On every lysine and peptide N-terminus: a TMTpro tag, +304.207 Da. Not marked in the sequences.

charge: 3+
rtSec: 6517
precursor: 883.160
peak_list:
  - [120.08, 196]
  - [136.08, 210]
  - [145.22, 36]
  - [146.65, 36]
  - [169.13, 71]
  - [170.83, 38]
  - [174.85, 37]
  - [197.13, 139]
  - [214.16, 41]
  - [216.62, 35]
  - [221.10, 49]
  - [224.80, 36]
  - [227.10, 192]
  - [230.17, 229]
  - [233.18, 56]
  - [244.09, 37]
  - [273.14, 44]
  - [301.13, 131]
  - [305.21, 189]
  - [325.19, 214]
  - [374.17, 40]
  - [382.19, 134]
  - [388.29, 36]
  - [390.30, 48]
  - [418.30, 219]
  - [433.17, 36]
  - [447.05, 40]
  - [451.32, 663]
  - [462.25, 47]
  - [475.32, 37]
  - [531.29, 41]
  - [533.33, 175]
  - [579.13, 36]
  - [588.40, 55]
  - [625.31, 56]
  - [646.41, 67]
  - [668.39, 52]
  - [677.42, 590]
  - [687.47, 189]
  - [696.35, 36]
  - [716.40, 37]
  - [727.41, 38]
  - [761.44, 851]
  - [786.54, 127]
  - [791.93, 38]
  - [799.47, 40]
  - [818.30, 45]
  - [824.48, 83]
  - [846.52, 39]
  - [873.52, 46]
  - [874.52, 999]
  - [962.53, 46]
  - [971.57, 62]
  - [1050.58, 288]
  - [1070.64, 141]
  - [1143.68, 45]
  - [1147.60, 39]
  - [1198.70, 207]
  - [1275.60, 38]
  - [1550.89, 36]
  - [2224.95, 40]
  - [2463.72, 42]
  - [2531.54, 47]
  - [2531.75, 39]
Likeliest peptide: LDLDLPVQHYVPEFPEK (very high)
Formula: C112[13C]14H193N23[15N]4O34
Intensity explained: 75%
Neutral mass: 2646.458 Da
Stretches of unproven order: Y10-V11, P12-E13, P15-E16
Annotated peaks:
120.08 Imm-F
136.08 Imm-Y
169.13 internal PV-CO
197.13 internal PV
227.10 internal PE
273.14 internal HY-CO
301.13 internal HY
305.21 tag ion
325.19 internal PVQ
374.17 internal PEF
390.30 a(1)
418.30 b(1)
451.32 y(1)
462.25 internal PVQH
533.33 b(2)
625.31 internal PVQHY
646.41 b(3)
668.39 b(9)++
677.42 y(3)
761.44 b(4)
824.48 y(4)
846.52 a(5)
874.52 b(5)
971.57 b(6)
1050.58 y(6)
1070.64 b(7)
1198.70 b(8)

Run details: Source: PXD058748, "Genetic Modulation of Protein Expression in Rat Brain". Sample organism: Rattus norvegicus. Recorded for this sample: material: whole brain. Digestion was done with trypsin. Spectra were acquired by HCD fragmentation; the instrument was Orbitrap Fusion.